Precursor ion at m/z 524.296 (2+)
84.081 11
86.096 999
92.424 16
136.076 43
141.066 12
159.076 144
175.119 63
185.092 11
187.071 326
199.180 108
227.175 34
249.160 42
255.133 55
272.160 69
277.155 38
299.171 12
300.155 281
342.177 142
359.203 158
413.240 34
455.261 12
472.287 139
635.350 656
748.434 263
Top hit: DALIYLPSR [firm, 99%]
PTMs: none
Formula: C48H78N12O14
Theoretical neutral mass: 1046.5760 Da
Protein: L-glutamate gamma-semialdehyde dehydrogenase (B0X41_00310, A0AB36KI25)
Protein's organism: Helicobacter pylori
Measured neutral mass: 1046.577 Da
Fragment matches: Imm-L/I at 86.096, y5 at 635.350, b2 at 187.071, b3 at 300.155, y6 at 748.434, y3 at 359.203, a2 at 159.076, y3-NH3 at 342.177, y4 at 472.287, internal LI-CO at 199.180, a3 at 272.160, y1 at 175.119, Imm-Y at 136.076, internal IY-CO at 249.160, internal IY at 277.155, internal LI at 227.175, b4 at 413.240, y4-NH3 at 455.261, internal PS at 185.092

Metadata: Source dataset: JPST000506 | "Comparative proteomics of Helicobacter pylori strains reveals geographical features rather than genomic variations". Sample details: organism: Helicobacter pylori. Peptides were generated by digestion with trypsin.